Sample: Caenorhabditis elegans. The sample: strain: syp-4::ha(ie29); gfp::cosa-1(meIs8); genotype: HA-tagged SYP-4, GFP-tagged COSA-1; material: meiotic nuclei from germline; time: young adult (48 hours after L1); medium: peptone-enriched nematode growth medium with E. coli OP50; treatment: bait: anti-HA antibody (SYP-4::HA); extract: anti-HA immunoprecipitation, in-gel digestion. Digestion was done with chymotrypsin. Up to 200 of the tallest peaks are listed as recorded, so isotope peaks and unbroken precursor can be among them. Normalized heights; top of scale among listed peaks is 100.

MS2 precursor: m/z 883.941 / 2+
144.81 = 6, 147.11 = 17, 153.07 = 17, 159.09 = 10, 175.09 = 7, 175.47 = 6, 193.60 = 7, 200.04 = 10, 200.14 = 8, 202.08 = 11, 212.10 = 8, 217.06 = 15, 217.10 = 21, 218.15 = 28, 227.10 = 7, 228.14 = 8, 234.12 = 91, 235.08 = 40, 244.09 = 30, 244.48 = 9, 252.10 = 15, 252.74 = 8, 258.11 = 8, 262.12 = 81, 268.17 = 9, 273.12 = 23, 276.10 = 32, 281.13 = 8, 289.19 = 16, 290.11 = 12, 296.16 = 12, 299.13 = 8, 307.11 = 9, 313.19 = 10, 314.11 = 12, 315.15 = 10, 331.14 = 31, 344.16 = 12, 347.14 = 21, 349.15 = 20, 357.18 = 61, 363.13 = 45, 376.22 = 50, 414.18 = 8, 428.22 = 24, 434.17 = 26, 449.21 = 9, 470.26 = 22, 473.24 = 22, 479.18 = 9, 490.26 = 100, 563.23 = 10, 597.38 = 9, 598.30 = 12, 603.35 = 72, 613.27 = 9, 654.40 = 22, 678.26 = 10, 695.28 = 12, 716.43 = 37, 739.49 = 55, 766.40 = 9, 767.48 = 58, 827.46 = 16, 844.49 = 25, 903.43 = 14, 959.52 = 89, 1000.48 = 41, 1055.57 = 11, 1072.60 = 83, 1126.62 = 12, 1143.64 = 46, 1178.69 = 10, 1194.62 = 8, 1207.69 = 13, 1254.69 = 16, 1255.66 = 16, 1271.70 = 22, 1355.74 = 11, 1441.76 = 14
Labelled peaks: 147.11 [y1 +K], 218.15 [y2 +A], 289.19 [y3 +A], 376.22 [y4 +S], 490.26 [y5 +N], 603.35 [y6 +I], 716.43 [y7 +I], 844.49 [y8 +Q], 959.52 [y9 +D], 1072.60 [y10 +I], 1143.64 [y11 +A], 1271.70 [y12 +Q], 262.12 [b2 +NF], 349.15 [b3 +S], 695.28 [b6 +M(ox)QA], 200.14 [y2-H2O], 473.24 [y5-NH3], 827.46 [y8-NH3], 1055.57 [y10-NH3], 1126.62 [y11-NH3], 331.14 [b3-H2O], 678.26 [b6-NH3], 234.12 [a2], 202.08 [internal NS], 217.06 [internal SM(ox)-H2O], 228.14 [internal IN], 235.08 [internal SM(ox)], 244.09 [internal DQ], 273.12 [internal NSA], 276.10 [internal M(ox)Q], 313.19 [internal QAI], 344.16 [internal NSAA], 347.14 [internal M(ox)QA], 357.18 [internal IDQ], 363.13 [internal SM(ox)Q], 428.22 [internal QAID], 434.17 [internal SM(ox)QA], 470.26 [internal IDQI]
Suggested sequence: NFSM(ox)QAIDQIINSAAK
Estimated probability: 99%
Monoisotopic mass: 1765.8669 Da; Intensity explained: 69%; Cleavages seen: 14 of 15; Neutral mass: 1765.867 Da; Stretches of unproven order: N1-F2